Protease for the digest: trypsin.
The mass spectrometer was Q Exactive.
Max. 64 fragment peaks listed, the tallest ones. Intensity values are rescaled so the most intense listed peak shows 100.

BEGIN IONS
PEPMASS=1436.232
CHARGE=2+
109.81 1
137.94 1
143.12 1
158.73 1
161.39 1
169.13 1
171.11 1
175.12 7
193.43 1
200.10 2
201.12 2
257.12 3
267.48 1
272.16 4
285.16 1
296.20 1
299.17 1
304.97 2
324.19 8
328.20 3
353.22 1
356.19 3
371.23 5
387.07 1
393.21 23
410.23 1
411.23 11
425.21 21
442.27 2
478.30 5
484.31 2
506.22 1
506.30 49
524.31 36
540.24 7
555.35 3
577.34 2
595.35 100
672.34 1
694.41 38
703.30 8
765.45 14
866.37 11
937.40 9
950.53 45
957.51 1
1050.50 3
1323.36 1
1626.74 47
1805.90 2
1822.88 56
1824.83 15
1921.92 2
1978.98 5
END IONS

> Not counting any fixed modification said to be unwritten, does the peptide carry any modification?
Yes. The peptide carries the following: cyclisation to pyroglutamate on the N-terminus.

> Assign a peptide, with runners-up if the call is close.
(-17.03)-QVISLAVAQGVPVPSFSSALAYYDSYR
ID confidence: 99%
Alternative assignments: none

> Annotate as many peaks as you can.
[(175.12, "y1"), (425.21, "y3"), (540.24, "y4"), (703.30, "y5"), (866.37, "y6"), (937.40, "y7"), (1050.50, "y8"), (1626.74, "y14"), (1822.88, "y16"), (1921.92, "y17"), (1978.98, "y18"), (324.19, "b3"), (411.23, "b4"), (524.31, "b5"), (595.35, "b6"), (694.41, "b7"), (765.45, "b8"), (950.53, "b10"), (393.21, "b4-H2O"), (506.30, "b5-H2O"), (577.34, "b6-H2O"), (296.20, "a3"), (143.12, "int AV-CO"), (171.11, "int AV"), (200.10, "int AQ"), (201.12, "int IS"), (257.12, "int AQG"), (272.16, "int SLA"), (299.17, "int VAQ"), (353.22, "int GVPV"), (356.19, "int VAQG"), (371.23, "int SLAV"), (506.22, "int PSFSS")]